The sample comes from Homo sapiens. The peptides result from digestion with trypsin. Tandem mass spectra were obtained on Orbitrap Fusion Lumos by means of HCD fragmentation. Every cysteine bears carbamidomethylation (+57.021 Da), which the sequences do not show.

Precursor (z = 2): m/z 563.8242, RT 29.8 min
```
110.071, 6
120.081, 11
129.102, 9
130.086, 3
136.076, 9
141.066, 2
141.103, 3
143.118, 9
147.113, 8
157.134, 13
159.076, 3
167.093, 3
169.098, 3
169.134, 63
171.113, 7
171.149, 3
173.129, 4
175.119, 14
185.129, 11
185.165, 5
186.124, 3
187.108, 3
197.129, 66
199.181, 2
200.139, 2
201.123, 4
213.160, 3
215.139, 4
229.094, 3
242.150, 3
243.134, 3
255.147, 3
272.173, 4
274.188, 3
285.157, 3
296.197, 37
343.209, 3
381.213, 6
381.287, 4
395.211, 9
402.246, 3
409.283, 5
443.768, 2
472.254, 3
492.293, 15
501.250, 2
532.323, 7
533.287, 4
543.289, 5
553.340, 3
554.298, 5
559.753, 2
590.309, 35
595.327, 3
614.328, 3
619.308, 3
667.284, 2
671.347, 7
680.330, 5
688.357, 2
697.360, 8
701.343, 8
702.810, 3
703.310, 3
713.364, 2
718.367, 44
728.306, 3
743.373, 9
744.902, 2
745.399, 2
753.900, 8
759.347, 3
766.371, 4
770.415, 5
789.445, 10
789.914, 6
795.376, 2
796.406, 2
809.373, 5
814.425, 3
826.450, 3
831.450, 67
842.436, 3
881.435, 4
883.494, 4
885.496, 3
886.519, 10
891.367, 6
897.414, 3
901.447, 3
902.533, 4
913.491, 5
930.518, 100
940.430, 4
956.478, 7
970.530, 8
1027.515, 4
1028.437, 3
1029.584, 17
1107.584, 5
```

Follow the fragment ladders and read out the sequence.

Converting the precursor at m/z 563.8242 (2+) to neutral mass gives 1125.634 Da.

y ions in order from the C-terminus, measured from water plus a proton (19.018):
y1 175.119: +156.101 = R
y2 274.188: +99.069 = V
y3 402.246: +128.058 = Q
y4 533.287: +131.041 = M
y5 590.309: +57.022 = G
y6 718.367: +128.058 = Q
y7 831.450: +113.083 = L/I
y8 930.518: +99.068 = V
y9 1029.584: +99.066 = V
Last y -> MH+ (whole peptide): 97.06 = P

b ladder, starting at 1.007 for a proton, read from the N-terminus:
b2 197.129: +196.122 = a gap consistent with P + V
b3 296.197: +99.068 = V
b4 409.283: +113.086 = L/I

Spectrum assigned to PVVLQGMQVR (calc. 1125.633 Da). These steps cannot tell L from I.

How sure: confident, 99%
Assigned peaks: a2 = 169.134, y1 = 175.119, int VL-28 = 185.165, b2 = 197.129, int VL = 213.160, int LQ = 242.150, y2 = 274.188, b3 = 296.197, a4 = 381.287, y3 = 402.246, b4 = 409.283, y4 = 533.287, y5 = 590.309, y6-17 = 701.343, y6 = 718.367, y7-17 = 814.425, y7 = 831.450, y8-17 = 913.491, y8 = 930.518, y9 = 1029.584